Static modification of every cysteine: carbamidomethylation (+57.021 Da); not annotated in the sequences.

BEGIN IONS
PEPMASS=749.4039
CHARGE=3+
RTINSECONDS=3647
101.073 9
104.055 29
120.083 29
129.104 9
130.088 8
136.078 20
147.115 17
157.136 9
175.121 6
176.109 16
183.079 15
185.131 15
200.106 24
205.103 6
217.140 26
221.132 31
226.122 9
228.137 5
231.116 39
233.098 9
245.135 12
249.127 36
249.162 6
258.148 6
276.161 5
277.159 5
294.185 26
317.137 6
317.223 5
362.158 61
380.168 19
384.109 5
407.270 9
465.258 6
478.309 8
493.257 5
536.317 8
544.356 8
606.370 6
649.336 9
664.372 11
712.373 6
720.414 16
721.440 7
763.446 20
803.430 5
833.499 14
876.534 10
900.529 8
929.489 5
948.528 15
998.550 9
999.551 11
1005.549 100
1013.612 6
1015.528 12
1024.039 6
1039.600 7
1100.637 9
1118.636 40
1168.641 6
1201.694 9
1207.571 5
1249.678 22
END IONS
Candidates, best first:
1. AQQEALHQTAEYLVQFIEK, fairly high, 90%
Calculated mass: 2245.1379 Da
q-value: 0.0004
From protein: Carbamate kinase (arcC, A0AAW8RBD1)
Protein's organism: Carnobacterium divergens
Order taken from the database: A1-Q2, Q3-L6, H7-A10
Peaks accounted for: y1 at 147.115, y2 at 276.161, y4 at 536.317, y5 at 664.372, y6 at 763.446, y7 at 876.534, y8 at 1039.600, y9 at 1168.641, y13 2+ at 803.430, y17 2+ at 1024.039, b2 at 200.106, b11 at 1207.571, b16 2+ at 929.489, y1-H2O at 129.104, y1-NH3 at 130.088, y2-H2O at 258.148, y17-NH3 2+ at 1015.528, b2-NH3 at 183.079, imm(Q) at 101.073, imm(F) at 120.083, imm(Y) at 136.078
Probably co-isolated: FTMLGDLNQAIFK, 2+, precursor 749.40. Ions: b2 at 249.127, y2 at 294.185, b3 at 380.168, y3 at 407.270, y4 at 478.309, b4 at 493.257, y5 at 606.370, y6 at 720.414, y7 at 833.499, y8 at 948.528, y9 at 1005.549, y10 at 1118.636, y11 at 1249.678

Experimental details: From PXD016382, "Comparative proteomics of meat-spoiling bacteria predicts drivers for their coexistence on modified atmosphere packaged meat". Enzyme: trypsin. MS instrument: Q Exactive HF-X | fragmentation: HCD.